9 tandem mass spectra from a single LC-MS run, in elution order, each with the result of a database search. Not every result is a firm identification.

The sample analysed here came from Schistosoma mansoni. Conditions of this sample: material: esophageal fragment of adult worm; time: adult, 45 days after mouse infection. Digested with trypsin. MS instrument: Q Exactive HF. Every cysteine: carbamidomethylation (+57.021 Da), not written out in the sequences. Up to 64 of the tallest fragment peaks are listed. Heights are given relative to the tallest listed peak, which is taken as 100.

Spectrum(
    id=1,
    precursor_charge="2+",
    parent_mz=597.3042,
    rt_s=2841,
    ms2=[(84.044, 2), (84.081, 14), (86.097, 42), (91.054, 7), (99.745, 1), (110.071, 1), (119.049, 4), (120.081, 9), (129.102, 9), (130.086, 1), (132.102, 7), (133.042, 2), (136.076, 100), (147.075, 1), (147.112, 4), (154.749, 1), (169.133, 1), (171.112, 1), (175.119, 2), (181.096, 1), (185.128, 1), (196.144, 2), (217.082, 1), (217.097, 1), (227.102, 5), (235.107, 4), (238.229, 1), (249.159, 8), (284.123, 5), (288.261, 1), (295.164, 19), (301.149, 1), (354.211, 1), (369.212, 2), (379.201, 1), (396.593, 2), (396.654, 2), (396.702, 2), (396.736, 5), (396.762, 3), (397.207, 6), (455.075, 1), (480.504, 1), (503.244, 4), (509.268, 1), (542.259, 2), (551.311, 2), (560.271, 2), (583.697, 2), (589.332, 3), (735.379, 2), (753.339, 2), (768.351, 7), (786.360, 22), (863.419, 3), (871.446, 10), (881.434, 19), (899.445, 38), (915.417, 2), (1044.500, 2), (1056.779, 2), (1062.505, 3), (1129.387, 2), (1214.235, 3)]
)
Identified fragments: [(84.044, "immonium E-H2O"), (84.081, "immonium K-NH3"), (86.097, "immonium L/I"), (132.102, "y1"), (136.076, "immonium Y"), (171.112, "internal GL"), (217.082, "internal SE"), (227.102, "internal PE"), (284.123, "internal PEG"), (295.164, "y2"), (397.207, "internal PEGL"), (503.244, "b5"), (560.271, "internal PEGLY"), (768.351, "b8-H2O"), (786.360, "b8"), (871.446, "a9"), (881.434, "b9-H2O"), (899.445, "b9"), (1044.500, "b10-H2O"), (1062.505, "b10")]
Assignment: KSEGTPEGLYL
Certainty: 90%
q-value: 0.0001
Neutral mass: 1192.594 Da
Residues the ladder does not order: K1-T5, P6-G8

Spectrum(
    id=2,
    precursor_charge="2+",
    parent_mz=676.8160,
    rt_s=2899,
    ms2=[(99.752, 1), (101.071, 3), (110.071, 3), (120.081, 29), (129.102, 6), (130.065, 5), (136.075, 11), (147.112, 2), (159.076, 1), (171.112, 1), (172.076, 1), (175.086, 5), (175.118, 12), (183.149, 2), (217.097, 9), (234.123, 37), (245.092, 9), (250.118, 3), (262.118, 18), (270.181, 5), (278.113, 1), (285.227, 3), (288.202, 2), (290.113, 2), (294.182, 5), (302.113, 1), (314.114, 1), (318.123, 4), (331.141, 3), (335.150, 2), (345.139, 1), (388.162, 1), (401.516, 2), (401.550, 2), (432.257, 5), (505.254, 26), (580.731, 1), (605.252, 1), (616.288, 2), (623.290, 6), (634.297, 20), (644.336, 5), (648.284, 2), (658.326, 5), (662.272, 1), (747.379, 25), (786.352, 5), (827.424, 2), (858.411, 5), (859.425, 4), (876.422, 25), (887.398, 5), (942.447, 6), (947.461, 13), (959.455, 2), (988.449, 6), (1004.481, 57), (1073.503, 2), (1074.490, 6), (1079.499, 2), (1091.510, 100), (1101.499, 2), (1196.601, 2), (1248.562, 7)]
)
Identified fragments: [(120.081, "immonium F"), (171.112, "internal GL"), (175.118, "y1"), (234.123, "a2"), (245.092, "b2-NH3"), (262.118, "b2"), (318.123, "y2-NH3"), (331.141, "b3-H2O"), (335.150, "y2"), (345.139, "internal SGAE"), (388.162, "b4-H2O"), (505.254, "y4"), (616.288, "y5-H2O"), (634.297, "y5"), (747.379, "y6"), (858.411, "y7-H2O"), (876.422, "y7"), (947.461, "y8"), (1004.481, "y9"), (1073.503, "y10-H2O"), (1074.490, "y10-NH3"), (1091.510, "y10")]
Assignment: NFSGAEIEGLCR
Certainty: 99%
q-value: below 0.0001
Source protein: Vesicle-fusing ATPase (G4VMW9)
Taxon: Schistosoma mansoni
Neutral mass: 1351.617 Da
Residues the ladder does not order: N1-F2, G9-L10

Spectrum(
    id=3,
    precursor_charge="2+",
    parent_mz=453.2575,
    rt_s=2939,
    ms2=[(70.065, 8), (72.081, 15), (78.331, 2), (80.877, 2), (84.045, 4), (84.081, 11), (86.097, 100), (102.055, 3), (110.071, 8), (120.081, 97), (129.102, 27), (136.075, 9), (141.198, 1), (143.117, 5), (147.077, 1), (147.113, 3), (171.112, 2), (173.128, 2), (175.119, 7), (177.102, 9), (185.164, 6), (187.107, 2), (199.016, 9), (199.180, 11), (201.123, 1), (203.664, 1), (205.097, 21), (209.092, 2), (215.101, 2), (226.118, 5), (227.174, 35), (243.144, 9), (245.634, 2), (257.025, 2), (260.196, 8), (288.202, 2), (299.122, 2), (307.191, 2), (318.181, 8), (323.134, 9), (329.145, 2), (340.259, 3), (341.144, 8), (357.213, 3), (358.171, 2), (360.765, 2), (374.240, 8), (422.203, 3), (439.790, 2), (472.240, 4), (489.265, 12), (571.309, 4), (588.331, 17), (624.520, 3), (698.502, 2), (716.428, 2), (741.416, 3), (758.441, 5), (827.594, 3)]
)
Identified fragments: [(72.081, "immonium V"), (84.081, "immonium K-NH3"), (86.097, "immonium L/I"), (120.081, "immonium F"), (143.117, "internal GL-CO"), (171.112, "internal GL"), (177.102, "a2"), (187.107, "internal VD-CO"), (205.097, "b2"), (215.101, "internal VD"), (243.144, "internal NK"), (260.196, "y2"), (318.181, "b3"), (329.145, "internal VDN"), (357.213, "y3-NH3"), (358.171, "internal DNK"), (374.240, "y3"), (472.240, "y4-NH3"), (489.265, "y4"), (571.309, "y5-NH3"), (588.331, "y5"), (741.416, "y7-NH3"), (758.441, "y7")]
Assignment: FGLVDNKI
Certainty: 99%
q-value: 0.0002
Source protein: SAP domain-containing protein (A0A3Q0KI39)
Taxon: Schistosoma mansoni
Neutral mass: 904.500 Da
Residues the ladder does not order: K7-I8

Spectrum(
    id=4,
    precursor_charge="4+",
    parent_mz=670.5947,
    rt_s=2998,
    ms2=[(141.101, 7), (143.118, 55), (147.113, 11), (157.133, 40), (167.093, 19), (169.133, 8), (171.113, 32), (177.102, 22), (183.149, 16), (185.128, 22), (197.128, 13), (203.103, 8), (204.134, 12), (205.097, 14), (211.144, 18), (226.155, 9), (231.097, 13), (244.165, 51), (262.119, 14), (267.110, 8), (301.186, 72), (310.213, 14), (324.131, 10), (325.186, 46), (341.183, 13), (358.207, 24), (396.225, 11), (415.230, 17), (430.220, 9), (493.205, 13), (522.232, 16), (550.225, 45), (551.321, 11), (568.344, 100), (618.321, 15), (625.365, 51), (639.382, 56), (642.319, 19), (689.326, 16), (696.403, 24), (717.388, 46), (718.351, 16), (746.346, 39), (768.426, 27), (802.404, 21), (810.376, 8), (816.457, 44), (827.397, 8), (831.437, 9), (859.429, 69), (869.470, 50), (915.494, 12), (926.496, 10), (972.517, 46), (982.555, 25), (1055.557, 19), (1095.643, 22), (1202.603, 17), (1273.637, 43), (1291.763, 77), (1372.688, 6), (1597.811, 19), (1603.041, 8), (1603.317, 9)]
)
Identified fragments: [(157.133, "a2"), (185.128, "b2"), (618.321, "y6"), (717.388, "y7"), (816.457, "y8")]
Assignment: AIVTGDAVHETITTDTTHVVVETGGR
Certainty: 60%
Competing matches: another sequence or form, 40%
Neutral mass: 2678.350 Da

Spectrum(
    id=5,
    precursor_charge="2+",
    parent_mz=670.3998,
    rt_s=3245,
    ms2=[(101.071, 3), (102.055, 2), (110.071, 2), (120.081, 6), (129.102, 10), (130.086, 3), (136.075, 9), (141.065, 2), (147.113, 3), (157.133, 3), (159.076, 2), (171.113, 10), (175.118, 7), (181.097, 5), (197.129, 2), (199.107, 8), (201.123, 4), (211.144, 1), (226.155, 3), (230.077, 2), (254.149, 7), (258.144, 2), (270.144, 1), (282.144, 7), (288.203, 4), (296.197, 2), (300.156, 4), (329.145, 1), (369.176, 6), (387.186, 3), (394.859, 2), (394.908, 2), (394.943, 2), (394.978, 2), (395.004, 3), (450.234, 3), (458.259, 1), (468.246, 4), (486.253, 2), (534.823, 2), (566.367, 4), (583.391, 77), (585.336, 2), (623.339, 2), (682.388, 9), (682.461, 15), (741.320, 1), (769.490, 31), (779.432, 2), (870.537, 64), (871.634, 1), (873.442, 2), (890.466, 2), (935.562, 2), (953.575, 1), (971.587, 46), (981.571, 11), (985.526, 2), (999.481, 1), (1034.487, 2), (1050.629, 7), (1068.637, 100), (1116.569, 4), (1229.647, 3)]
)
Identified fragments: [(141.065, "b2-H2O"), (159.076, "b2"), (171.113, "internal PT-CO"), (175.118, "y1"), (181.097, "internal PT-H2O"), (197.129, "internal VP"), (199.107, "internal PT"), (211.144, "internal LP"), (254.149, "b3-H2O"), (282.144, "internal PTT-H2O"), (288.203, "y2"), (296.197, "internal VPV"), (300.156, "internal PTT"), (387.186, "internal PTTS"), (486.253, "internal PTTSV"), (534.823, "y10++"), (566.367, "y5-NH3"), (583.391, "y5"), (682.461, "y6"), (769.490, "y7"), (870.537, "y8"), (953.575, "y9-H2O"), (971.587, "y9"), (1050.629, "y10-H2O"), (1068.637, "y10")]
Assignment: GTLPTTSVPVVLR
Certainty: 99%
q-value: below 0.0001
Neutral mass: 1338.785 Da
Residues the ladder does not order: G1-T2, P9-V11
Further peaks fit a co-eluting peptide: VYELRPDGSVIVPPGGNLK, charge 3, m/z 670.70; its peaks: y1 147.113, y6 585.336, y7 682.388, b7 873.442, b10 1116.569, b11 1229.647

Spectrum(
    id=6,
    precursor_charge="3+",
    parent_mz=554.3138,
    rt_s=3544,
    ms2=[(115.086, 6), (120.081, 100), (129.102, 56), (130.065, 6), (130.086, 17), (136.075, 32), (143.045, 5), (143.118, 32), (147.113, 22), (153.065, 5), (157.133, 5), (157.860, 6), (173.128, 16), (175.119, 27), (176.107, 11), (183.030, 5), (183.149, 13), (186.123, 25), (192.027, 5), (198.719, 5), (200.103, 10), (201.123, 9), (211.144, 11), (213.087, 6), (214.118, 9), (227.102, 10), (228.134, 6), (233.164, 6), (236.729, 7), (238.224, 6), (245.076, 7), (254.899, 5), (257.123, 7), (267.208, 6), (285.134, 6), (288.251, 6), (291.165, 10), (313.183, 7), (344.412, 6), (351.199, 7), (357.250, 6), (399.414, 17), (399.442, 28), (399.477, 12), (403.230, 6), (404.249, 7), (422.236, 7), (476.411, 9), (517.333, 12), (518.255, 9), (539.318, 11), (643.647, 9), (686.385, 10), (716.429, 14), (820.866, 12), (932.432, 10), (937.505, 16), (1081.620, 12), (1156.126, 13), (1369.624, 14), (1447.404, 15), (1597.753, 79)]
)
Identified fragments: [(120.081, "immonium F"), (129.102, "y1-H2O"), (130.086, "y1-NH3"), (147.113, "y1"), (186.123, "y2-H2O"), (291.165, "y3"), (313.183, "internal AQI"), (404.249, "y4"), (517.333, "y5"), (539.318, "b5"), (686.385, "b6"), (716.429, "y7")]
Assignment: KLAPEFTSAAQIISGK
Certainty: 90%
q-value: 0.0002
Neutral mass: 1659.920 Da
Residues the ladder does not order: K1-E5, T7-A9, A10-Q11, S14-G15

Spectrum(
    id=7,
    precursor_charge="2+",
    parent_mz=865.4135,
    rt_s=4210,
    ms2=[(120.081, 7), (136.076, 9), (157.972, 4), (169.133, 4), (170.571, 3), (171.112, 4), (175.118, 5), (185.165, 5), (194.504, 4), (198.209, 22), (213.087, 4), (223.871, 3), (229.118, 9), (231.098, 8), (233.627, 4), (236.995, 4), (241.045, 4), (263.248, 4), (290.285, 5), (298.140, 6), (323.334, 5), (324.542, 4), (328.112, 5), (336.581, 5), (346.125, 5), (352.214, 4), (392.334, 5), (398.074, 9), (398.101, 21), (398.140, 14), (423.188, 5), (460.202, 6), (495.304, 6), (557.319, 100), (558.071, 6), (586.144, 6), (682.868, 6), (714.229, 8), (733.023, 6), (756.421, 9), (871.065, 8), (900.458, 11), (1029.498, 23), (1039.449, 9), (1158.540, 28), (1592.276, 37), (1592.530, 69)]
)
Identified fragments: [(175.118, "y1"), (229.118, "b2"), (328.112, "internal DET-H2O"), (346.125, "internal DET"), (557.319, "y4"), (900.458, "y7"), (1029.498, "y8"), (1158.540, "y9")]
Assignment: IDETLEEDLDPVWR
Certainty: 90%
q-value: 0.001
Neutral mass: 1728.812 Da
Residues the ladder does not order: I1-D2, E3-L5, D8-D10, P11-W13

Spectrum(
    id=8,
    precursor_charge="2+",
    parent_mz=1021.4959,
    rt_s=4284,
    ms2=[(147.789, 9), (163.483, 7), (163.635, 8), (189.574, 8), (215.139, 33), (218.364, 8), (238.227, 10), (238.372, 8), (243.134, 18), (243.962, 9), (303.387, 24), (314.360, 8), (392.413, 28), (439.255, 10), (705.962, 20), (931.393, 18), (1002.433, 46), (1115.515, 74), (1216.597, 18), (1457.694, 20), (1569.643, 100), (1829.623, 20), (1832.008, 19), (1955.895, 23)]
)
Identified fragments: [(215.139, "a2"), (243.134, "b2"), (439.255, "b4-H2O"), (931.393, "y7"), (1002.433, "y8"), (1115.515, "y9")]
Assignment: EILTENNIIASCENFFK
Certainty: 90%
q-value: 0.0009
Neutral mass: 2040.977 Da
Residues the ladder does not order: E1-I2, L3-I8, S11-K17

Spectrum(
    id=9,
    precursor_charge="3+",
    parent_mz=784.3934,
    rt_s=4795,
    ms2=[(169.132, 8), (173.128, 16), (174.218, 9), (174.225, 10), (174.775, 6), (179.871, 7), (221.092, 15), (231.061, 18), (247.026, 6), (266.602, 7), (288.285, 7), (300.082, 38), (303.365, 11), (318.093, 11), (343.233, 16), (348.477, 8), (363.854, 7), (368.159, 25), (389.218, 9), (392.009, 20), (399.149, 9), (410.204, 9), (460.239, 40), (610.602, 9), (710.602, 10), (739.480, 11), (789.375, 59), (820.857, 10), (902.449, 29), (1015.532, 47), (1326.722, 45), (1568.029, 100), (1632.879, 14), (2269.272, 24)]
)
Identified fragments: [(221.092, "internal GY"), (231.061, "b2"), (300.082, "b3-H2O"), (318.093, "b3"), (368.159, "internal GYF"), (389.218, "internal FIQ"), (399.149, "b4-H2O"), (460.239, "y4"), (789.375, "y7"), (902.449, "y8"), (1015.532, "y9"), (1326.722, "y12")]
Assignment: DDSVGYFIQPTILITNNPTDK
Certainty: 90%
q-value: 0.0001
Neutral mass: 2350.158 Da
Residues the ladder does not order: V4-Q9, P10-I12, T15-N17, P18-K21